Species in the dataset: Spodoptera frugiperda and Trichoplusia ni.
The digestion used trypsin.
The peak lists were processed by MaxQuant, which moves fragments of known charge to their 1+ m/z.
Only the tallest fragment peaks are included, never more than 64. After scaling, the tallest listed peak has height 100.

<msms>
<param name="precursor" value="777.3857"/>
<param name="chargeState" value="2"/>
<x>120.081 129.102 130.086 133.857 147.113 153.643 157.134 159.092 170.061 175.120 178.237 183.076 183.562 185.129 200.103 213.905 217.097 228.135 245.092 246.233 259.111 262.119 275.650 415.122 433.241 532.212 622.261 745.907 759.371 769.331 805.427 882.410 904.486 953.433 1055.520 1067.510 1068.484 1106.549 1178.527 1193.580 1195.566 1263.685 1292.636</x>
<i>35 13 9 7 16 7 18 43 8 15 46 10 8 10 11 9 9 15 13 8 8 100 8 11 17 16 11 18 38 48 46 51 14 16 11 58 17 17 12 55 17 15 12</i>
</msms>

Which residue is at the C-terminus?
Residue: lysine (K).

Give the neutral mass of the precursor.
1552.757 Da, i.e. (m/z − 1.00728) × 2.

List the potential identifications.
#1 FNVSSDVGAMINTAK - high

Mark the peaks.
immonium F	120.081
y1-H2O	129.102
y1-NH3	130.086
y1	147.113
int(VGA)	228.135
b2-NH3	245.092
b2	262.119
y4	433.241
y8	805.427
y9	904.486
y11	1106.549
y12	1193.580
y13	1292.636

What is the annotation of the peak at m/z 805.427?
m/z 805.427 is assigned as y8, that is, the last 8 residues (GAMINTAK), charge 1+.

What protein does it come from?
Carnitine O-acetyltransferase (LOC113501564, A0A7E5WDR2, Trichoplusia ni), residues 405 to 419.

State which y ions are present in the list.
y1, y4, y8, y9, y11, y12 and y13.

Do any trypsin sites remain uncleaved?
No missed sites.